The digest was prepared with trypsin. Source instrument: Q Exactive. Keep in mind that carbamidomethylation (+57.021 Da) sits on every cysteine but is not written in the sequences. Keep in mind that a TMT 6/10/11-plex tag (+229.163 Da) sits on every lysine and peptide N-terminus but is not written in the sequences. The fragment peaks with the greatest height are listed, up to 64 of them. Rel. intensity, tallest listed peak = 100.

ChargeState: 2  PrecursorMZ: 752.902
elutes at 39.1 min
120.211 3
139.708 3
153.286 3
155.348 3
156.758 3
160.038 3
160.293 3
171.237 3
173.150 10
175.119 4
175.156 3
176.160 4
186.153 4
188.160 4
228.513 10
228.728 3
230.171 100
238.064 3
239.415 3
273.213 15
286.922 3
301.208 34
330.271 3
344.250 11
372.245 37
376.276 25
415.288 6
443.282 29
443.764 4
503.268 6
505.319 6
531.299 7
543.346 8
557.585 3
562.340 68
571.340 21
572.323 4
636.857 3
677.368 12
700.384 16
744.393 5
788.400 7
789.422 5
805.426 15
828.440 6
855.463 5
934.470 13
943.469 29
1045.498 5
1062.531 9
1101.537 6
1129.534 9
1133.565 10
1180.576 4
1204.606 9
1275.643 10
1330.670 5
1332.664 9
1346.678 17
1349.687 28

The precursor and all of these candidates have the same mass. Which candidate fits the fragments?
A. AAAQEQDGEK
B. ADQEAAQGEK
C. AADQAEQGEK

Option A, AAAQEQDGEK. Matched b and y ions per candidate: 17 for A, 7 for B and 9 for C.

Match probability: 99%
Fragment assignments: 230.171 = cleaved tag, 273.213 = a1, 301.208 = b1, 344.250 = a2, 372.245 = b2, 376.276 = y1, 415.288 = a3, 443.282 = b3, 505.319 = y2, 543.346 = a4, 562.340 = y3, 571.340 = b4, 677.368 = y4, 700.384 = b5, 744.393 = precursor-NH3++, 788.400 = y5-NH3, 805.426 = y5, 828.440 = b6, 934.470 = y6, 943.469 = b7, 1045.498 = y7-NH3, 1062.531 = y7, 1101.537 = a9, 1129.534 = b9, 1133.565 = y8, 1204.606 = y9